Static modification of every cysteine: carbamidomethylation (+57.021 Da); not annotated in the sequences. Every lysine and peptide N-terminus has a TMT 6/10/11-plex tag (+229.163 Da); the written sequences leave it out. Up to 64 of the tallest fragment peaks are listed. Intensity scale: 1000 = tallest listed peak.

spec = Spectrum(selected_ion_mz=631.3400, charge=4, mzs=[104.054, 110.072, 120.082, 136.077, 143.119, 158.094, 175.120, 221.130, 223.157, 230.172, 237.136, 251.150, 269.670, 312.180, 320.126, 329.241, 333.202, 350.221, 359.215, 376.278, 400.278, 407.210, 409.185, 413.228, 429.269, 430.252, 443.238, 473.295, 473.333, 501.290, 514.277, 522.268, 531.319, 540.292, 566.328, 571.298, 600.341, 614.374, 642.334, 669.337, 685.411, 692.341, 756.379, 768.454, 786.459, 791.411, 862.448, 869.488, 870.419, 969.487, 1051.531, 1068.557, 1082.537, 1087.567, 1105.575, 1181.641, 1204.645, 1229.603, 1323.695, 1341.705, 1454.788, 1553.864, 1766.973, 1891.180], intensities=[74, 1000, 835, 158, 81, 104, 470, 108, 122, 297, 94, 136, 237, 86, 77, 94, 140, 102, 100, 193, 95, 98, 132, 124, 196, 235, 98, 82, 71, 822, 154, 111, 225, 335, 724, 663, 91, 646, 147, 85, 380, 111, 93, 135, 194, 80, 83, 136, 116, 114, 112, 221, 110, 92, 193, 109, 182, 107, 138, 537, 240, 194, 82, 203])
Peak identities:
  175.120 y1 +R
  312.180 y2 +H
  413.228 y3 +T
  514.277 y4 +T
  571.298 y5 +G
  642.334 y6 +A
  756.379 y7 +N
  870.419 y8 +N
  969.487 y9 +V
  1068.557 y10 +V
  1181.641 y11 +I
  359.215 b1 +E
  430.252 b2 +A
  501.290 b3 +A
  614.374 b4 +L
  685.411 b5 +A
  786.459 b6 +T
  1105.575 b9 +FGD
  1204.645 b10 +V
  1341.705 b11 +H
  1454.788 b12 +I
  1553.864 b13 +V
  1766.973 b15 +VN
  158.094 y1-NH3
  1051.531 y10-NH3
  768.454 b6-H2O
  1087.567 b9-H2O
  1323.695 b11-H2O
  473.295 a3
  223.157 int(HI-CO)
  237.136 int(VH)
  251.150 int(HI)
  320.126 int(FGD)
  350.221 int(VHI)
  409.185 int(GDVH)
  110.072 imm H
  120.082 imm F
  230.172 cleaved tag
Top hit: EAALATFGDVHIVVNNAGTTHR 0.99
Elemental formula: C107[13C]4H177N32[15N]O34
Matched intensity: 70%
Bonds covered: 19 of 21
From protein: SDR family oxidoreductase (H16_A0743, Q0KDN0)
Location: 74-95
Taxon: Cupriavidus necator
Neutral mass: 2521.331 Da
Order not fixed by the main ion series: F7-D9

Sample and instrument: This sample is of Cupriavidus necator H16 origin. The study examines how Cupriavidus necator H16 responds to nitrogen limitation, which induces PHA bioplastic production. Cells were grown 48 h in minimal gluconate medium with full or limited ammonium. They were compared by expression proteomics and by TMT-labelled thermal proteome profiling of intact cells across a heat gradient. Sample conditions: strain: H16; material: cells. The peptides result from digestion with trypsin. Instrument of acquisition: Q Exactive. The peak lists were processed by MaxQuant, which moves fragments of known charge to their 1+ m/z.